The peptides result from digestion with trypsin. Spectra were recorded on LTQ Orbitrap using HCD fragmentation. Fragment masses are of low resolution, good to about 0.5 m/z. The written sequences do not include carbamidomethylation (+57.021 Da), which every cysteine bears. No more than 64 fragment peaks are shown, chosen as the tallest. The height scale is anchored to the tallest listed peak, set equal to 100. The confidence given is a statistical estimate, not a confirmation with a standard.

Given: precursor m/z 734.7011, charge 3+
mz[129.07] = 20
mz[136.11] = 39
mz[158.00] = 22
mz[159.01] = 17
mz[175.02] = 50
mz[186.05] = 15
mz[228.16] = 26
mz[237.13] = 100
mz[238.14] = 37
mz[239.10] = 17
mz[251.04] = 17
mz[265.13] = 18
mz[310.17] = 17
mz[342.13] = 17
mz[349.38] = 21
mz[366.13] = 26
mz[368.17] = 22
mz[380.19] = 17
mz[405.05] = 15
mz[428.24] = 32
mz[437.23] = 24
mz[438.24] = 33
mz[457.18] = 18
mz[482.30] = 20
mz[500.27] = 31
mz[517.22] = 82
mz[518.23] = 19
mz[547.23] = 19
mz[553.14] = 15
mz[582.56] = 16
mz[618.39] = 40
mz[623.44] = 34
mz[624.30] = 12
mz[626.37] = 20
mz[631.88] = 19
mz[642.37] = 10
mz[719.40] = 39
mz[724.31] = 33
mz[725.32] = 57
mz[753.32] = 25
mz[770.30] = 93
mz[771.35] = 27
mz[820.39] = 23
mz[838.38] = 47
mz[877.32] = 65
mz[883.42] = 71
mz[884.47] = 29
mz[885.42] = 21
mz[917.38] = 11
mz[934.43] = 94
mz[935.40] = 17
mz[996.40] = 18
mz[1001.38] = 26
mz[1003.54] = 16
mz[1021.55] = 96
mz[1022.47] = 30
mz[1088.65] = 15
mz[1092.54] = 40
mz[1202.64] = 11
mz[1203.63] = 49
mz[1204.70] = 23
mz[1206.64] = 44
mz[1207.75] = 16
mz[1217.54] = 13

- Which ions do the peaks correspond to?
  - 175.02: y1
- 349.38: y3
- 517.22: y5
- 618.39: y6
- 719.40: y7
- 820.39: y8
- 877.32: y9
- 934.43: y10
- 1021.55: y11
- 1092.54: y12
- 1206.64: y13
- 129.07: b2
- 438.24: b5
- 623.44: b7
- 770.30: b8
- 996.40: b10
- 158.00: y1-NH3
- 917.38: y10-NH3
- 753.32: b8-NH3
- 883.42: b9 or y18 2+
- 518.23: y5 isotope
- 624.30: b7 isotope
- 771.35: b8 isotope
- 935.40: y10 isotope
- 1022.47: y11 isotope
- 1207.75: y13 isotope

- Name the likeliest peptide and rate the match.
  GAAHTANFLLNASGGTTTPASSR [near certain]

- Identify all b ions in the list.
  b2, b5, b7, b8 and b10.

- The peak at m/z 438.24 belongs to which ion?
  Identity of m/z 438.24: b5 - the first 5 residues (GAAHT), charge 1+.

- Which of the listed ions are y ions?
  y1, y3, y5, y6, y7, y8, y9, y10, y11, y12 and y13.

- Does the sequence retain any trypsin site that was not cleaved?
  There are none.